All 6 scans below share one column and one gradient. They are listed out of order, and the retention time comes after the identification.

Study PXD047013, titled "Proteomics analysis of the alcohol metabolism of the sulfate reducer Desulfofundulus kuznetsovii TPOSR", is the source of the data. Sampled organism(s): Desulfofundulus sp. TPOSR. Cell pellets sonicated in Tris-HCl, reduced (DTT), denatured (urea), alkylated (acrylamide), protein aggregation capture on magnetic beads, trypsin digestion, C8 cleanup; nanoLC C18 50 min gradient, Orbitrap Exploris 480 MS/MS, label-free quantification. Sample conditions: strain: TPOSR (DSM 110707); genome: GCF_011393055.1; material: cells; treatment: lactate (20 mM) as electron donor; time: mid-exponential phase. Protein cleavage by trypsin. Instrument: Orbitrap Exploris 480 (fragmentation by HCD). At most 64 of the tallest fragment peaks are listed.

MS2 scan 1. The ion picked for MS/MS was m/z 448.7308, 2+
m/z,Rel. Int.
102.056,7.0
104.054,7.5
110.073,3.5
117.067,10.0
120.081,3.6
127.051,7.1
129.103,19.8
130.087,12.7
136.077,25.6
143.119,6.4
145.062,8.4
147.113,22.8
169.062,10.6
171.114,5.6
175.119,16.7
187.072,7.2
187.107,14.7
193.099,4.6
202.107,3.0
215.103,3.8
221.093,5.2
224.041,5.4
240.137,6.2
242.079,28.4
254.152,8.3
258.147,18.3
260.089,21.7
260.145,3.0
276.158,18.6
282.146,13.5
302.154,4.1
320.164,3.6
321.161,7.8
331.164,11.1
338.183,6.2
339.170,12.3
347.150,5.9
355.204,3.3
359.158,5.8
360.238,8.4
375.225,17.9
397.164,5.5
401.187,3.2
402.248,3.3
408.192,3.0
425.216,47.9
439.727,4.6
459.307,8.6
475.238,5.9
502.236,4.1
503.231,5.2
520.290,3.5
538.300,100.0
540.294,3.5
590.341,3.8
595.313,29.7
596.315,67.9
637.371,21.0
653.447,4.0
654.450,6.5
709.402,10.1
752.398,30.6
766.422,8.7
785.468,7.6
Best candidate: GSDVISYR
Estimated probability: 0.99
Matched peaks:
mz,ion
175.119,y1
338.183,y2
425.216,y3
538.300,y4
637.371,y5
752.398,y6
145.062,b2
260.089,b3
359.158,b4
321.161,y2-NH3
408.192,y3-NH3
520.290,y4-H2O
127.051,b2-H2O
242.079,b3-H2O
117.067,a2
331.164,a4
439.727,precursor-H2O²⁺
187.107,int. DV-CO
215.103,int. DV
136.077,Imm-Y
tR = 17.1 min

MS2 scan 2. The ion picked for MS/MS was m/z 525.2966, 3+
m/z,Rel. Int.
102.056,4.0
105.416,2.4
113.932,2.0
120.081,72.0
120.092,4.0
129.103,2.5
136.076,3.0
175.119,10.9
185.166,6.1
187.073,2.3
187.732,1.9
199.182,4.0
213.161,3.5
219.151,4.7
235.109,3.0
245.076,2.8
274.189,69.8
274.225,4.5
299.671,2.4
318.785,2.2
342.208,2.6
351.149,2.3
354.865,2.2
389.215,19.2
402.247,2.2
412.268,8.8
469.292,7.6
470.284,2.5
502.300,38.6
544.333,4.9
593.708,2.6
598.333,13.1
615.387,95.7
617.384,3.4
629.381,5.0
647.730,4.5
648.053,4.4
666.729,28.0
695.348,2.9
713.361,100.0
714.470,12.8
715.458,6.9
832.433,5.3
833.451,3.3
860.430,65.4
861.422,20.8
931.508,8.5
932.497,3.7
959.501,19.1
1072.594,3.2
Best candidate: RLAAGEDFVLLDVR
Estimated probability: 0.99
Matched peaks:
mz,ion
175.119,y1
274.189,y2
389.215,y3
502.300,y4
615.387,y5
412.268,b4
469.292,b5
598.333,b6
299.671,b6²⁺
713.361,b7
860.430,b8
959.501,b9
695.348,b7-H2O
832.433,a8
931.508,a9
185.166,int. VL-CO
187.073,int. GE
213.161,int. VL
245.076,int. ED
102.056,Imm-E
120.081,Imm-F
tR = 34.3 min

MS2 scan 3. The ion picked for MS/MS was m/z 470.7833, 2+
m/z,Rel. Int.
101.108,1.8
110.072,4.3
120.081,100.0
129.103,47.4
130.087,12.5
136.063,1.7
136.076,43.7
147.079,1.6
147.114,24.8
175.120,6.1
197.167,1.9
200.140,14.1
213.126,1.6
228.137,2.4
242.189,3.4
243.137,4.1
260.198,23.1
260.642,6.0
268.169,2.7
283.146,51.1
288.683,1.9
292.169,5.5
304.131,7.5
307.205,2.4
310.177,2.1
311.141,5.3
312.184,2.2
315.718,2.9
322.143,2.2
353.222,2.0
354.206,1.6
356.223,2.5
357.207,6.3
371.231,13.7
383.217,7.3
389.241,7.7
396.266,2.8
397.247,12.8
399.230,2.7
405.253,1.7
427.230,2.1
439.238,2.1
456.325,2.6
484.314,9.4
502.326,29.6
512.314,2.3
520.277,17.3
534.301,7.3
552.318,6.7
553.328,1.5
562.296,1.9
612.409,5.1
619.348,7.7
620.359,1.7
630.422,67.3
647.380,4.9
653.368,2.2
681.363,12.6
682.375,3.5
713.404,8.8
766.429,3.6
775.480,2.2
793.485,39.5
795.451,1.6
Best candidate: FYKLELK
Estimated probability: 0.99
Matched peaks:
mz,ion
147.114,y1
260.198,y2
389.241,y3
502.326,y4
630.422,y5
315.718,y5²⁺
793.485,y6
397.247,y6²⁺
311.141,b2
439.238,b3
552.318,b4
681.363,b5
129.103,y1-H2O
130.087,y1-NH3
242.189,y2-H2O
371.231,y3-H2O
484.314,y4-H2O
612.409,y5-H2O
307.205,y5-NH3²⁺
775.480,y6-H2O
283.146,a2
653.368,a5
243.137,int. LE
292.169,int. YK
356.223,int. LEL
405.253,int. YKL
101.108,Imm-K
120.081,Imm-F
136.076,Imm-Y
tR = 24.0 min

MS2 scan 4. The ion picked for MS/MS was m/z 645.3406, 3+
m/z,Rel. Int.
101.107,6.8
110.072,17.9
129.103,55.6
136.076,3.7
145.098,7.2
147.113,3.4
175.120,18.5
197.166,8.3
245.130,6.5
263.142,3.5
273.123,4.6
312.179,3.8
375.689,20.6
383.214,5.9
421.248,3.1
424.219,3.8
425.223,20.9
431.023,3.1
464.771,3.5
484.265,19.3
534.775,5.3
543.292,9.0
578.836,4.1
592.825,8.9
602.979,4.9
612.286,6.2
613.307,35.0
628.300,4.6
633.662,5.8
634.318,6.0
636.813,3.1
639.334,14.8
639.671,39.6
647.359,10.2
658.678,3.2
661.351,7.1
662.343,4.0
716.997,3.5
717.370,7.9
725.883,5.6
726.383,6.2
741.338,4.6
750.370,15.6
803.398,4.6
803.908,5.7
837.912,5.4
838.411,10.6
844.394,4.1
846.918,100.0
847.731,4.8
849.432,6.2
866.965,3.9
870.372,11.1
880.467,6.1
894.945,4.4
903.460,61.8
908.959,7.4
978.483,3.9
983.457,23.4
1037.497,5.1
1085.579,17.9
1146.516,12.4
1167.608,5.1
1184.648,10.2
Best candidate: KISGDRWLEVHETAHR
Estimated probability: 0.99
Matched peaks:
mz,ion
175.120,y1
312.179,y2
383.214,y3
484.265,y4
613.307,y5
750.370,y6
375.689,y6²⁺
849.432,y7
425.223,y7²⁺
978.483,y8
639.334,y10²⁺
717.370,y11²⁺
803.398,y13²⁺
846.918,y14²⁺
903.460,y15²⁺
1085.579,b9
543.292,b9²⁺
1184.648,b10
592.825,b10²⁺
661.351,b11²⁺
725.883,b12²⁺
837.912,y14-H2O²⁺
838.411,y14-NH3²⁺
894.945,y15-NH3²⁺
534.775,b9-NH3²⁺
1167.608,b10-NH3
101.107,a1
639.671,precursor-NH3³⁺
110.072,Imm-H
726.383,b12²⁺+i
tR = 16.7 min

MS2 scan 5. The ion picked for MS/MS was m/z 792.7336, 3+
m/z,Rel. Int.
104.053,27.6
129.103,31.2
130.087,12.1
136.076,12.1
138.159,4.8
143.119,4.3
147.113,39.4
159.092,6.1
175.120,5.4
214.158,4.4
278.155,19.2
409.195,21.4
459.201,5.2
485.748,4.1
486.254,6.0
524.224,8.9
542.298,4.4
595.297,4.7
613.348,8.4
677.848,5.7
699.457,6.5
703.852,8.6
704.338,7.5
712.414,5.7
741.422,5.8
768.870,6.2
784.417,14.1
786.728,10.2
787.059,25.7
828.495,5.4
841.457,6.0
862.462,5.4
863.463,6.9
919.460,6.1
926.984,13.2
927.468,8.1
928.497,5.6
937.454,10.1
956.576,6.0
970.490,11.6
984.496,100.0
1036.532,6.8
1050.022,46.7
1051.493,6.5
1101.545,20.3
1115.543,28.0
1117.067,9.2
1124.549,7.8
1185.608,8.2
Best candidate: RAGINTVEELIQRNEEDMMK
Estimated probability: 0.99
Matched peaks:
mz,ion
147.113,y1
278.155,y2
409.195,y3
524.224,y4
703.852,y11²⁺
613.348,b6
712.414,b7
841.457,b8
970.490,b9
485.748,b9²⁺
542.298,b10²⁺
862.462,b15²⁺
926.984,b16²⁺
984.496,b17²⁺
1050.022,b18²⁺
1115.543,b19²⁺
129.103,y1-H2O
130.087,y1-NH3
1101.545,y19-H2O²⁺
786.728,precursor-H2O³⁺
787.059,precursor-NH3³⁺
104.053,Imm-M
tR = 36.5 min

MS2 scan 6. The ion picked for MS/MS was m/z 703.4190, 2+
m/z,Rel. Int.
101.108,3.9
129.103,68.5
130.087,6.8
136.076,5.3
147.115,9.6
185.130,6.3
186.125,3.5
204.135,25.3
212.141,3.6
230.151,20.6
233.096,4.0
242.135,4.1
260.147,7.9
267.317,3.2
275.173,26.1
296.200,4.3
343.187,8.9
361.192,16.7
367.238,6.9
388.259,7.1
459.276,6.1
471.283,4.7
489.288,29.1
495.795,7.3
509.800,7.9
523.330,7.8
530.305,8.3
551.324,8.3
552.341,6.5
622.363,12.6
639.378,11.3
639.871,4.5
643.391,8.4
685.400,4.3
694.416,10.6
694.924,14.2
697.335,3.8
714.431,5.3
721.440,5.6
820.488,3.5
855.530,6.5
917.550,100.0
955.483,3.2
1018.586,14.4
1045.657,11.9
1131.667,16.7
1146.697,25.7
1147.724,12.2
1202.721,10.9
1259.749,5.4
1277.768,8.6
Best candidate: KMTKPVVAYIAGK
Estimated probability: 0.99
Matched peaks:
mz,ion
147.115,y1
204.135,y2
275.173,y3
388.259,y4
551.324,y5
622.363,y6
721.440,y7
820.488,y8
917.550,y9
459.276,y9²⁺
1045.657,y10
523.330,y10²⁺
1146.697,y11
639.378,y12²⁺
260.147,b2
361.192,b3
489.288,b4
685.400,b6
855.530,b8
1018.586,b9
509.800,b9²⁺
1131.667,b10
1202.721,b11
1259.749,b12
129.103,y1-H2O
130.087,y1-NH3
186.125,y2-H2O
242.135,b2-H2O
343.187,b3-H2O
471.283,b4-H2O
101.108,a1
694.416,precursor-H2O²⁺
185.130,int. IA
212.141,int. TK-H2O
230.151,int. TK
233.096,int. MT
296.200,int. PVV
367.238,int. PVVA
530.305,int. PVVAY
643.391,int. PVVAYI
136.076,Imm-Y
694.924,precursor-H2O²⁺+i
tR = 17.9 min